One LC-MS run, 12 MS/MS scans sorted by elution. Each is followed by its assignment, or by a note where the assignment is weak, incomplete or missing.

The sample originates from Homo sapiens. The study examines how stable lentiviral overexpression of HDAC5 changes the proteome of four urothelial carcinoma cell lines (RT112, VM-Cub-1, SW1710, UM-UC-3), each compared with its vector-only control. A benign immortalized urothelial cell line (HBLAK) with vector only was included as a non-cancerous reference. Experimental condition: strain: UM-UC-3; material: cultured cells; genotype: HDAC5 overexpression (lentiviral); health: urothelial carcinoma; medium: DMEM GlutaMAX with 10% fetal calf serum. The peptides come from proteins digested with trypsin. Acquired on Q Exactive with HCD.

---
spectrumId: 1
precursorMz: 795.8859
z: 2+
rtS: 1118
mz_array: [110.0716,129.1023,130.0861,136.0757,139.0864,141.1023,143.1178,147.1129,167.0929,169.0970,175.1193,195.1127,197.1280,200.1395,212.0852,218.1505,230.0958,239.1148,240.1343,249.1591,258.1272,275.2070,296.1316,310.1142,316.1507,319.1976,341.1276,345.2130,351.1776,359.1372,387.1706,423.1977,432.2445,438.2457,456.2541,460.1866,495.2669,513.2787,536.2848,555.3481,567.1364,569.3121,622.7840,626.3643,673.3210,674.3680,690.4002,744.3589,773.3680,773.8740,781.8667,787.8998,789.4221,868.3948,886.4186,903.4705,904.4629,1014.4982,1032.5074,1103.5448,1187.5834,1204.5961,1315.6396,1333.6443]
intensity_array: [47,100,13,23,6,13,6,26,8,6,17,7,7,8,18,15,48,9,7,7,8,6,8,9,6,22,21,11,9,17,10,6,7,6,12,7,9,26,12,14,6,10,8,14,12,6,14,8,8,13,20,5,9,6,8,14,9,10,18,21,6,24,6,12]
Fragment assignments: no assignments
Likeliest peptide: no peptide assigned

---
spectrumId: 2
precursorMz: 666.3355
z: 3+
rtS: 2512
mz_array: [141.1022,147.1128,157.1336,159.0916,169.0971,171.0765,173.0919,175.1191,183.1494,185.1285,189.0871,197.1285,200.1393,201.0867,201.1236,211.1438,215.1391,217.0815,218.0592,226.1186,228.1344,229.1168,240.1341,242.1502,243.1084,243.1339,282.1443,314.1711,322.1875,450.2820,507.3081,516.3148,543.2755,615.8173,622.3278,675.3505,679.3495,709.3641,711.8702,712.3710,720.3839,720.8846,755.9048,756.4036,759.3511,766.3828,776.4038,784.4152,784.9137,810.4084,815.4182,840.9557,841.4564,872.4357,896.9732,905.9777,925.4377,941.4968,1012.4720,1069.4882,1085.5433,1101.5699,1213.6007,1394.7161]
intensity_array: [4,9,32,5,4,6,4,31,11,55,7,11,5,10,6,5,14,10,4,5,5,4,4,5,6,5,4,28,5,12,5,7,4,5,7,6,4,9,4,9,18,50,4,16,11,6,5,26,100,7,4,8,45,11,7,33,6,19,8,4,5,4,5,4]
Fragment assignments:
147.11  y1
189.09  a2
217.08  b2
450.28  y3
622.33  y5
709.36  y6
759.35  b6
810.41  y7
872.44  b7
925.44  y8
1012.47  y9
Likeliest peptide: TDLEK[Carbamidomethyl]DIISDTSGDFRK
Posterior probability: 25%
Not ruled out: [Carbamidomethyl]-TDLEKDIISDTSGDFRK (5%)
Positional isomers that this scan does not fully resolve.

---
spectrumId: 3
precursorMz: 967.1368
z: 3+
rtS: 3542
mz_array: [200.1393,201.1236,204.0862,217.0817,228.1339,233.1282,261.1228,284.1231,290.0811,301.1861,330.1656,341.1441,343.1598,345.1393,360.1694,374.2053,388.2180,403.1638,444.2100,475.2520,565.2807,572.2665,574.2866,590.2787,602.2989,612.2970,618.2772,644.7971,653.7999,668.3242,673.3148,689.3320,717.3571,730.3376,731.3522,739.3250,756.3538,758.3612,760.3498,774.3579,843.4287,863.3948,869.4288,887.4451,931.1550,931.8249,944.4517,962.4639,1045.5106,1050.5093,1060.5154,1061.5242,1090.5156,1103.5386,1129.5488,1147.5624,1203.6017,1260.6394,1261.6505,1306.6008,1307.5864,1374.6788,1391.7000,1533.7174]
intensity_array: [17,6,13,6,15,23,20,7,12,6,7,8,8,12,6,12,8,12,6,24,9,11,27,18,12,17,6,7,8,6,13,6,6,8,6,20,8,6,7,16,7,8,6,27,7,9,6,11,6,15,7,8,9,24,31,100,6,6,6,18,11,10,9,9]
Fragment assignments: no assignments
Likeliest peptide: unassigned

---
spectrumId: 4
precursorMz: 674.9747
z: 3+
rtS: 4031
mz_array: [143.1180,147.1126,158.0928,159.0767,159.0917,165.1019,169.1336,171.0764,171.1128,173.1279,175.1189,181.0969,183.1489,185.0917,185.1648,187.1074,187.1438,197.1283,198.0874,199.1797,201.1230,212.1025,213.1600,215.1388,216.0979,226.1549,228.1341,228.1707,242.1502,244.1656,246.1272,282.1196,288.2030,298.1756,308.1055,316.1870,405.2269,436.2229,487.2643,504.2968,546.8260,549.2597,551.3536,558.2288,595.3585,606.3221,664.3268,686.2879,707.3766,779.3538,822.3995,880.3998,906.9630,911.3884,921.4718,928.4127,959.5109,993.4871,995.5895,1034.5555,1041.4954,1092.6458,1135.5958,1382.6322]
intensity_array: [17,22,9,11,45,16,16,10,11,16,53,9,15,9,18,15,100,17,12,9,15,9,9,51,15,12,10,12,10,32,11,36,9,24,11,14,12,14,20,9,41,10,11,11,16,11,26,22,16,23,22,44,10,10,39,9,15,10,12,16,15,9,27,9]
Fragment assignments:
158.09  y1-NH3
159.09  imm W
175.12  y1
282.12  b2
298.18  TLT-H2O internal
316.19  TLT internal
405.23  y3
487.26  y4-NH3
504.30  y4
558.23  b4
664.33  y5
686.29  b5
779.35  y6
880.40  y7
911.39  b7-H2O
993.49  y8
Likeliest peptide: [Carbamidomethyl]-SHFEQWGTLTDC[Carbamidomethyl]VVMR
Posterior probability: 50%
Not ruled out: SH[Carbamidomethyl]FEQWGTLTDC[Carbamidomethyl]VVMR (20%)
Positional isomers that this scan does not fully resolve.

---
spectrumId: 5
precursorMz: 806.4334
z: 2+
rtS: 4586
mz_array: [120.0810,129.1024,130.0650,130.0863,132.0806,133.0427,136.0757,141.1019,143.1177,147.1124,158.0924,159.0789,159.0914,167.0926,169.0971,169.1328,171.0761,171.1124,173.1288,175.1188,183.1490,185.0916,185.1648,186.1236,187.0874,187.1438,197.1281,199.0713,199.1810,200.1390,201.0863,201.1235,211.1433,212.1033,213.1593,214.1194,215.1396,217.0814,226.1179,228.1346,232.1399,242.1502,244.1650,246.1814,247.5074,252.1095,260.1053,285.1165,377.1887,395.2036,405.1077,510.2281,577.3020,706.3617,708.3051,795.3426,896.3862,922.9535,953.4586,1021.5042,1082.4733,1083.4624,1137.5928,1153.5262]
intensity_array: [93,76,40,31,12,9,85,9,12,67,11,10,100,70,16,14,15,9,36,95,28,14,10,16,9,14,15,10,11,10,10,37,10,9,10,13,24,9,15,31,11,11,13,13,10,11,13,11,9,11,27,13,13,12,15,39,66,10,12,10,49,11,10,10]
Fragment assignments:
129.10  y1-H2O
130.09  y1-NH3
133.04  imm C(cam)
147.11  y1
173.13  a2
201.12  b2
246.18  y2
377.19  b3-H2O
395.20  b3
510.23  b4
706.36  y12^2
953.46  b8
1137.59  b10
Likeliest peptide: SLH[Carbamidomethyl]DALC[Carbamidomethyl]VLAQTVK
Posterior probability: 65%

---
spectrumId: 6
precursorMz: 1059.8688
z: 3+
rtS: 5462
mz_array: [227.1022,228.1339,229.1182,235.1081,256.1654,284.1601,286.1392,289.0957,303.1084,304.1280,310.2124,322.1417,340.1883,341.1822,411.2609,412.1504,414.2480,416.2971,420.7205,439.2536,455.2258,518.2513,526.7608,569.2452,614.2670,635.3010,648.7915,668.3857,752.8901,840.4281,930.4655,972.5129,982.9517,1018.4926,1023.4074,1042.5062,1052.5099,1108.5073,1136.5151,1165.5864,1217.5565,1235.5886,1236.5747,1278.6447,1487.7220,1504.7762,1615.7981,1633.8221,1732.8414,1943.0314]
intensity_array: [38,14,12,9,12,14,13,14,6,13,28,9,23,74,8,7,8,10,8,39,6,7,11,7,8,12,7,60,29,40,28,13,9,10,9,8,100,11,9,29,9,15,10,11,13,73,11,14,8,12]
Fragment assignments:
227.10  EP internal
229.12  VE internal
235.11  b2
286.14  N[Deamidated]GI internal
289.10  C[Carbamidomethyl]Q internal
304.13  b3-H2O
310.21  IVP internal
322.14  b3
340.19  PEI internal
416.30  y3
420.72  y7^2
439.25  PIVE internal
518.25  y9-NH3^2
526.76  y9^2
668.39  y5
752.89  y13^2
840.43  y7
1023.41  b9
1052.51  y9
1108.51  a10
1136.52  b10
1165.59  y10
1217.56  b11-H2O
1235.59  b11
1487.72  y13-NH3
1504.78  y13
1615.80  y14-H2O
1633.82  y14
1943.03  y17
Likeliest peptide: YASIC[Carbamidomethyl]QQN[Deamidated]GIVPIVEPEILPDGDHDLKR
Posterior probability: 75%
Not ruled out: YASIC[Carbamidomethyl]Q[Deamidated]QNGIVPIVEPEILPDGDHDLKR (5%); YASIC[Carbamidomethyl]QQ[Deamidated]NGIVPIVEPEILPDGDHDLKR (5%)
Positional isomers that this scan does not fully resolve.

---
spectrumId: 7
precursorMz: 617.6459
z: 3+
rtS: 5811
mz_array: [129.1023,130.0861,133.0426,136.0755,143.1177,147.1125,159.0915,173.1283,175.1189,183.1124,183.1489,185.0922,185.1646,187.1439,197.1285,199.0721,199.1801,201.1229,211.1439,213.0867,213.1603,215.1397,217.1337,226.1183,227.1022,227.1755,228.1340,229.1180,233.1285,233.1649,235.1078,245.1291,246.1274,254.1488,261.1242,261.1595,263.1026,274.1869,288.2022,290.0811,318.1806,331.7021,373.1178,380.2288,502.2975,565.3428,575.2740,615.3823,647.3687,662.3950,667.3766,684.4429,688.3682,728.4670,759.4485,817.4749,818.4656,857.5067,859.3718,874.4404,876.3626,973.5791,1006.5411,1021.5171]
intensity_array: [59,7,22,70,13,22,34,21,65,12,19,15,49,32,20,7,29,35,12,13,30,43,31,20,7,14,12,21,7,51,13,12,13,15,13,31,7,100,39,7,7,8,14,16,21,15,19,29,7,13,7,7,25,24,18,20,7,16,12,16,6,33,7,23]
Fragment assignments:
136.08  imm Y
159.09  imm W
175.12  y1
201.12  a2
229.12  b2
274.19  y2
331.70  y6^2
380.23  y7^2
565.34  y5
662.40  y6
759.45  y7
Likeliest peptide: DLYPDSDWVPPPPPVR at M+1
Posterior probability: 75%

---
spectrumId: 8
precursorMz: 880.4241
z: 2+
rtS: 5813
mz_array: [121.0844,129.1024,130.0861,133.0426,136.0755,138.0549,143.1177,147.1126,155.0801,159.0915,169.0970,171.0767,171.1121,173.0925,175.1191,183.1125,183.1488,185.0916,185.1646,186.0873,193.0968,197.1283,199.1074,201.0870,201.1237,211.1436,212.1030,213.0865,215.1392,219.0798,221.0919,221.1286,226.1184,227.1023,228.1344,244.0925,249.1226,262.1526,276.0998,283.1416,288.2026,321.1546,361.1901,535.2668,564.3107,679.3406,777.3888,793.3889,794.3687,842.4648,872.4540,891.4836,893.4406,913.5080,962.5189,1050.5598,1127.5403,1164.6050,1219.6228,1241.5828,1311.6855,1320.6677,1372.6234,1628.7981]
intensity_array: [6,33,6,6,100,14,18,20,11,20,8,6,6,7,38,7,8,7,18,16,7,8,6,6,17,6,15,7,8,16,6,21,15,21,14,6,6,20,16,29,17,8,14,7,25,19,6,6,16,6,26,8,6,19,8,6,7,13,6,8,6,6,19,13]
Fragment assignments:
133.04  imm C(cam)
143.12  a2
171.11  b2
175.12  y1
228.13  b3
262.15  y2
535.27  y4
777.39  y6
872.45  y7-H2O
1320.67  b13-H2O
Likeliest peptide: GLGTD[Dehydrated]EDSLIEIIC[Carbamidomethyl]SR
Posterior probability: 10%
Not ruled out: GLGTDED[Dehydrated]SLIEIIC[Carbamidomethyl]SR (10%); GLGTDEDS[Dehydrated]LIEIIC[Carbamidomethyl]SR (5%); GLGTDE[Dehydrated]DSLIEIIC[Carbamidomethyl]SR (5%)
Positional isomers that this scan does not fully resolve.

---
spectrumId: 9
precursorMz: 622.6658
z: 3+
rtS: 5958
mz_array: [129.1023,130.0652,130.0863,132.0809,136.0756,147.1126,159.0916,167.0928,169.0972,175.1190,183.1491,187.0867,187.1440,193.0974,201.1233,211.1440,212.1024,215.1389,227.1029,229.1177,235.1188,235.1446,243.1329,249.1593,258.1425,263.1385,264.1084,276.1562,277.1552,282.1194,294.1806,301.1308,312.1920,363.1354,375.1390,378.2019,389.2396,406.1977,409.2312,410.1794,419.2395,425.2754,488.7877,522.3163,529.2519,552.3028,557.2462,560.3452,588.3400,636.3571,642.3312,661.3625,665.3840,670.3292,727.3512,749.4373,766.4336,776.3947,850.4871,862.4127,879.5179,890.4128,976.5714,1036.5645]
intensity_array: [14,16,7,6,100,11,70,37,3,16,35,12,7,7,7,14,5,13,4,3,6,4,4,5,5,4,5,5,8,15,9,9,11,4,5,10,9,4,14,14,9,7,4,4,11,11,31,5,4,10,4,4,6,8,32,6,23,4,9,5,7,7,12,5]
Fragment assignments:
129.10  y1-H2O
130.09  y1-NH3
136.08  imm Y
147.11  y1
167.09  a1
183.15  PI-CO internal
187.14  IT-CO internal
211.14  PI internal
215.14  IT internal
243.13  LE internal
249.16  LY-CO internal
258.14  y2-H2O
264.11  b2-H2O
276.16  y2
277.16  LY internal
282.12  b2
294.18  PIT-H2O internal
312.19  PIT internal
378.20  TLY internal
389.24  y3
406.20  YLE internal
410.18  b3
425.28  PITL internal
488.79  y8^2
529.25  a4
552.30  y4
557.25  b4
588.34  PITLY internal
642.33  a5
665.38  y5
670.33  b5
727.35  b6
766.43  y6
879.52  y7
890.41  b7
976.57  y8
Likeliest peptide: [Carbamidomethyl]-HSQFIGYPITLYLEK
Posterior probability: 30%
Not ruled out: [Carbamidomethyl]-HSQFLGYPITLYLEK (30%); H[Carbamidomethyl]SQFIGYPITLYLEK (15%)

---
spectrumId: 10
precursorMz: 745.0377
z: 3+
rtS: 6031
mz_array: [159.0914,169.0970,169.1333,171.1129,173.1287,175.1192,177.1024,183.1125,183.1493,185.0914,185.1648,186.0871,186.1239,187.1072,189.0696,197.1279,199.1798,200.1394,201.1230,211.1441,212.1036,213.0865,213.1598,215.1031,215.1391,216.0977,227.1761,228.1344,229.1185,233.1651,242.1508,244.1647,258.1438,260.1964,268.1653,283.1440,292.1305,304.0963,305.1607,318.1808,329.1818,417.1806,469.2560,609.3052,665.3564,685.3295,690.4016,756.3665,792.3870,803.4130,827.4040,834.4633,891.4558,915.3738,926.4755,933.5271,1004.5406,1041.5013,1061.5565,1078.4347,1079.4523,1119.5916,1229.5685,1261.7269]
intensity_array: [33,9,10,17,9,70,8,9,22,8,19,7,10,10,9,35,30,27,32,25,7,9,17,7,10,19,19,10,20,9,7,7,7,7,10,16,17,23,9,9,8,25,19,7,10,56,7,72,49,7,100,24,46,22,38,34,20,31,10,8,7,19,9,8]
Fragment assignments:
171.11  IG internal
175.12  y1
185.16  VI-CO internal
186.09  b2
187.11  DV-CO internal
189.07  GM internal
213.16  VI internal
215.10  DV internal
242.15  VAA internal
304.10  GMD internal
305.16  y2-NH3
329.18  VAAS internal
417.18  IGMD internal
469.26  y3
685.33  y5
756.37  y6
792.39  b7
827.40  y7
891.46  b8
926.48  y8
1004.54  b9
1041.50  y9
1061.56  b10
1229.57  y11
Likeliest peptide: [Carbamidomethyl]-AGYTDKVVIGMDVAASEFFR
Posterior probability: 55%
Not ruled out: AGYTDK[Carbamidomethyl]VVIGMDVAASEFFR (15%)
Positional isomers that this scan does not fully resolve.

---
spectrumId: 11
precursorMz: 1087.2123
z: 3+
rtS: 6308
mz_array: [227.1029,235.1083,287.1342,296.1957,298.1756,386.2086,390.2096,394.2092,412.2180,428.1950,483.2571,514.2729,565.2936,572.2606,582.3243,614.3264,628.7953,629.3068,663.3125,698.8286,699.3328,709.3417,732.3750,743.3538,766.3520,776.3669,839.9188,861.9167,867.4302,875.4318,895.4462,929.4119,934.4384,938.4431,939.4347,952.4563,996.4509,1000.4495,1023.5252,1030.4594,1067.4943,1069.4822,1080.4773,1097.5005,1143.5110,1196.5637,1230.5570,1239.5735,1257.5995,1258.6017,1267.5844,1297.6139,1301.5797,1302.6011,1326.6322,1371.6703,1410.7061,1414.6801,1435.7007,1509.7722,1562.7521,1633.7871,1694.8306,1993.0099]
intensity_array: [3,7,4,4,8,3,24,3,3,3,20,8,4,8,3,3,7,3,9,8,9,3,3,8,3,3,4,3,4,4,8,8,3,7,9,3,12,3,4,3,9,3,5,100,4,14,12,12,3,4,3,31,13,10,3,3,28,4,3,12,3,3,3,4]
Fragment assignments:
235.11  AY internal
298.18  PVT internal
390.21  y3
732.38  b13-H2O^2
766.35  y6
929.41  y7
934.44  b8-H2O
952.46  b8
1000.45  y8
1023.53  b19-H2O^2
1080.48  y9-NH3
1097.50  y9
1196.56  y10
1297.61  y11
1371.67  y25^2
1410.71  y12
1435.70  b26^2
1509.77  y13
Likeliest peptide: M[Oxidation]KEIAEAYLGYPVTN[Ammonia-loss]AVITVPAYFNDSQR
Posterior probability: 30%

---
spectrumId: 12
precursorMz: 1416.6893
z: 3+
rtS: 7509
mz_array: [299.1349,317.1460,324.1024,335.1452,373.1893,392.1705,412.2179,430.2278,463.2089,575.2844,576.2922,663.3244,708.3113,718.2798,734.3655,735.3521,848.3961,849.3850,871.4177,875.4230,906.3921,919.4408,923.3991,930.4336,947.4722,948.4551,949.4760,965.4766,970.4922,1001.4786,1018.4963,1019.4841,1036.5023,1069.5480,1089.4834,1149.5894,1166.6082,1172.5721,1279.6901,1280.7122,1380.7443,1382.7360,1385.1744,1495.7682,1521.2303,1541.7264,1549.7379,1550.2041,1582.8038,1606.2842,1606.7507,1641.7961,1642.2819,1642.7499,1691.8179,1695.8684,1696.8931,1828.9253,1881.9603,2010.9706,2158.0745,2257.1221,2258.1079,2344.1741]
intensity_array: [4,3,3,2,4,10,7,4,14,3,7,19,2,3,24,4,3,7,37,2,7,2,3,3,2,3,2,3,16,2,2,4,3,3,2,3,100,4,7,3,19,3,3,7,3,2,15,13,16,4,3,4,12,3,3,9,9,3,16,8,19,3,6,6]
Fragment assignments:
299.13  TNT-H2O internal
317.15  TNT internal
324.10  YC[Carbamidomethyl] internal
335.15  y2
373.19  C[Carbamidomethyl]LV internal
392.17  y3
412.22  b4-H2O
430.23  b4
463.21  y4
575.28  b5-H2O
576.29  y5
663.32  y6
734.37  y7
848.40  b7-H2O
849.39  b7-NH3
871.42  y8
947.47  b8-H2O
948.46  b8-NH3
965.48  b8
970.49  y9
1018.50  b9-H2O
1019.48  b9-NH3
1036.50  b9
1069.55  y10
1149.59  b10
1166.61  y11
1172.57  y22^2
1279.69  y12
1380.74  y13
1385.17  y25^2
1495.77  y14
1541.73  y29-NH3^2
1550.20  y29^2
1582.80  y15
1606.75  y30^2
1642.28  y31^2
1691.82  y32^2
1695.87  y16
1881.96  y18
2010.97  y19
2158.07  y20
2257.12  y21
2258.11  y21 13C
2344.17  y22
Likeliest peptide: LTNTYC[Carbamidomethyl]LVAIGGSEN[Deamidated]FYSVFEGELSDTIPVVHASIAGC[Carbamidomethyl]R
Posterior probability: 60%
Not ruled out: LTNTYC[Carbamidomethyl]LVAIGGSENFYSVFEGELSDTIPVVHASIAGC[Carbamidomethyl]R at M+1 (30%)
The extra dalton could be deamidation or an isotope peak.